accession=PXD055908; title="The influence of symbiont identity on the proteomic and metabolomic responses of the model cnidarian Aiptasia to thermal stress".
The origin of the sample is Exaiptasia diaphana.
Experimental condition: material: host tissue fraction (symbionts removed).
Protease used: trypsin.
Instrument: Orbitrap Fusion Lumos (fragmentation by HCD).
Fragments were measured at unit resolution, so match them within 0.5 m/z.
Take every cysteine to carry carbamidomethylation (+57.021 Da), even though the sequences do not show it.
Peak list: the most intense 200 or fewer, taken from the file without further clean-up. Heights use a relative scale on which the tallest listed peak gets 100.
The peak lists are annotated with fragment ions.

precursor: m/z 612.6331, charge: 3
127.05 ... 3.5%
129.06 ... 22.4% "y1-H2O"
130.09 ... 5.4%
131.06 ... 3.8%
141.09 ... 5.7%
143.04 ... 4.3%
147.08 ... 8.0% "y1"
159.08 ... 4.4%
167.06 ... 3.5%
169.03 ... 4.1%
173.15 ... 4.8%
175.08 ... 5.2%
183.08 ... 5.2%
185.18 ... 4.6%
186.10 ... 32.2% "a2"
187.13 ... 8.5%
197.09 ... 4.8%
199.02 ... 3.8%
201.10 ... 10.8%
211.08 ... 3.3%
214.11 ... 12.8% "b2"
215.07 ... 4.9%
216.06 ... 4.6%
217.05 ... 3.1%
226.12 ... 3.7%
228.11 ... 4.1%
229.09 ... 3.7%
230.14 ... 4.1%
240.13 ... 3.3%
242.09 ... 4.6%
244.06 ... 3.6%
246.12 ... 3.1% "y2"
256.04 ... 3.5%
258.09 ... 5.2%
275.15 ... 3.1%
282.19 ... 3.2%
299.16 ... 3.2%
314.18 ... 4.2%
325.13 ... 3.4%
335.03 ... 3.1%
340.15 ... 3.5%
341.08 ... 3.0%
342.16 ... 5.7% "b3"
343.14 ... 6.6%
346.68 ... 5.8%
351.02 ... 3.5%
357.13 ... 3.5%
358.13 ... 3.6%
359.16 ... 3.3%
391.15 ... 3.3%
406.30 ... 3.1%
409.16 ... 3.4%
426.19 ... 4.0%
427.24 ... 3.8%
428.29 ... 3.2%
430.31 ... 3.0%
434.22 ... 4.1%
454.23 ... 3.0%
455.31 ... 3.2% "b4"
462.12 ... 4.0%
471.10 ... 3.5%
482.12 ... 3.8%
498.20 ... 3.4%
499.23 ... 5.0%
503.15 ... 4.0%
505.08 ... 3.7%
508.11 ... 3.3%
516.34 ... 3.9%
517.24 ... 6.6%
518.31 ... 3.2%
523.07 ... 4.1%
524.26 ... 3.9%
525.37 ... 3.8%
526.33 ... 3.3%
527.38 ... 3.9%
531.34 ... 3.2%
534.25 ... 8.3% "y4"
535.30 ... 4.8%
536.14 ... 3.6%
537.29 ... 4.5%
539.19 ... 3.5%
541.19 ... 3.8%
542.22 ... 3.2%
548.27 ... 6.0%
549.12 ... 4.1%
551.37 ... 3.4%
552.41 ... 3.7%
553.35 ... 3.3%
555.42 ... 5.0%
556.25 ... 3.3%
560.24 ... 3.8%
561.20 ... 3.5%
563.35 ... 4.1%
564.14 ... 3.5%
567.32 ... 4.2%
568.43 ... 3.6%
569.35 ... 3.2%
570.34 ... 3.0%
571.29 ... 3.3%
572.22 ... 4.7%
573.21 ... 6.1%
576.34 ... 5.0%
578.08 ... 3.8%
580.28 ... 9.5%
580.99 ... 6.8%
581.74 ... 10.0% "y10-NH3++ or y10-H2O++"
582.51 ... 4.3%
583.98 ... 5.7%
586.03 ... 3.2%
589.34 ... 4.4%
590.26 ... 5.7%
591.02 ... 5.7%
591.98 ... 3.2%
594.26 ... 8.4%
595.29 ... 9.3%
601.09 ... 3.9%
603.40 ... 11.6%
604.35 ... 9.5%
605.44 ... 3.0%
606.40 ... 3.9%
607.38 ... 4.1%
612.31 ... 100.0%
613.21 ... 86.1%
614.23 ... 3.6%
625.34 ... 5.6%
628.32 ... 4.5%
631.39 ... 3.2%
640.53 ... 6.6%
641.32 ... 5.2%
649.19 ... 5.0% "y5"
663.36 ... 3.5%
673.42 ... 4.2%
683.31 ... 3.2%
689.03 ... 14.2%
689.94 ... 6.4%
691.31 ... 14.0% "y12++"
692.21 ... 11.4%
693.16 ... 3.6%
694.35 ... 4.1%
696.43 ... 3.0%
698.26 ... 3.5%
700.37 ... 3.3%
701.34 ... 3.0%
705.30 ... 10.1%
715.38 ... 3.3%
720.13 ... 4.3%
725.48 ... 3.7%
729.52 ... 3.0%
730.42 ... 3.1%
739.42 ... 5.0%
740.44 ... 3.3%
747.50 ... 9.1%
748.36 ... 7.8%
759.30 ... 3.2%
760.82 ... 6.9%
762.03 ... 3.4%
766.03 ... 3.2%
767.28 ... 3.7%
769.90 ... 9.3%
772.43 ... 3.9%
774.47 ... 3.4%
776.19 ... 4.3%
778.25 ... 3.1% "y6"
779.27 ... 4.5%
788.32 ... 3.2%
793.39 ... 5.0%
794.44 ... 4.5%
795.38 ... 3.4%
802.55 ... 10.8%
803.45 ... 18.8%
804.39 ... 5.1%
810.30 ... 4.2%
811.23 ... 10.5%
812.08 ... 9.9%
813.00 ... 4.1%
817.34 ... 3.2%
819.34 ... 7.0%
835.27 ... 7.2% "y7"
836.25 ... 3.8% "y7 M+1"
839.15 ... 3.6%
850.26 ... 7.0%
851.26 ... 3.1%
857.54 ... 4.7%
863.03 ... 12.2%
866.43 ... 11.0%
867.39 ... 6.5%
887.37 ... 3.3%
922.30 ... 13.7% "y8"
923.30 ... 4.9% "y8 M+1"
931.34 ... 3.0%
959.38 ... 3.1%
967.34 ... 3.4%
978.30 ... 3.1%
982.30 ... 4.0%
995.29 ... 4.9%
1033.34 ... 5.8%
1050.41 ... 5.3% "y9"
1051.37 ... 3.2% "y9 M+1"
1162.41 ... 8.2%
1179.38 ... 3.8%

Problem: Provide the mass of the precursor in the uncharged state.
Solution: Computed: 1834.877 Da. Method: (m/z − 1.00728) × 3.

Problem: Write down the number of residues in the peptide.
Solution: A total of 16 residues.

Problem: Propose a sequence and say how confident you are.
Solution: NVQITTEQSGEDCKVK
Confidence in the match: 0.99
Alternatives: -

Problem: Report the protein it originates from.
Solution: Uncharacterized protein (A0A913X7A3), residues 120 to 135.

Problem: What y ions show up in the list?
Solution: y1, y2, y4, y5, y6, y7, y8, y9 and y12.

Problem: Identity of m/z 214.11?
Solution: The m/z 214.11 peak is b2, meaning the first 2 residues (NV), charge 1+.